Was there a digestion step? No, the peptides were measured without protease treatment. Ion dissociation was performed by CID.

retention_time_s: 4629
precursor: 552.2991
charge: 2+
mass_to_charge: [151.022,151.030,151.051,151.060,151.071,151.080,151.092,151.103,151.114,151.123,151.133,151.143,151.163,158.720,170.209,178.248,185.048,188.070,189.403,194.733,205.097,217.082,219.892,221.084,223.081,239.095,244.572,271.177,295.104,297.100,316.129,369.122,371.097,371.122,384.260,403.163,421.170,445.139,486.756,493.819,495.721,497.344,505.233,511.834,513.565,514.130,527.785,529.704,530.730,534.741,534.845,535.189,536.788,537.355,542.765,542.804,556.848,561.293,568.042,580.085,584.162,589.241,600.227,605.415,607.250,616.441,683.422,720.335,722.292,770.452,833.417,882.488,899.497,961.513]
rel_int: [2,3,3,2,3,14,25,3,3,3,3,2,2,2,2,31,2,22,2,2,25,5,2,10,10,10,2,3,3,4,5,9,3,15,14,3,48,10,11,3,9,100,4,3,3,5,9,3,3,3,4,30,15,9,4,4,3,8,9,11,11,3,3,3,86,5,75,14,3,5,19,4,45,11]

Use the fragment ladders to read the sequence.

Neutral mass 1102.584 Da (precursor m/z 552.2991, 2+).

Stepping through the y ions from the C-terminus, beginning from water plus a proton (19.018):
y1 205.097: +186.079 = W
y3 421.170: +216.073 = a gap, perhaps D + T, or E + S
y4 607.250: +186.080 = W
y5 720.335: +113.085 = L/I
y6 833.417: +113.082 = L/I
y7 961.513: +128.096 = K
Last y ion to MH+: 142.08 = maybe A + A

b ladder as read from the N-terminus, with a proton (1.007) as the base:
b ion 271.177: +270.170 = an unread stretch
b ion 384.260: +113.083 = L/I
b ion 497.344: +113.084 = L/I
b ion 683.422: +186.078 = W
b ion 770.452: +87.030 = S
b ion 899.497: +129.045 = E
Gap between the last b ion and the whole peptide (MH+, less water): 186.08 = W

Partial sequence: <142.08>KLLWSEW. Mass does not tell L from I, so L stands for either.

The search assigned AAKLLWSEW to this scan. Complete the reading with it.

- AA: calculated 142.074, observed 142.08
Peptide mass: 1102.581 Da (calculated).

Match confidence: 99%
Fragment annotation: {"y1": 205.097, "SE internal": 217.082, "b3": 271.177, "y2-H2O": 316.129, "b4": 384.260, "y3-H2O": 403.163, "y3": 421.170, "b5": 497.344, "y4-H2O": 589.241, "y4": 607.250, "b6": 683.422, "y5": 720.335, "b7": 770.452, "y6": 833.417, "b8": 899.497, "y7": 961.513}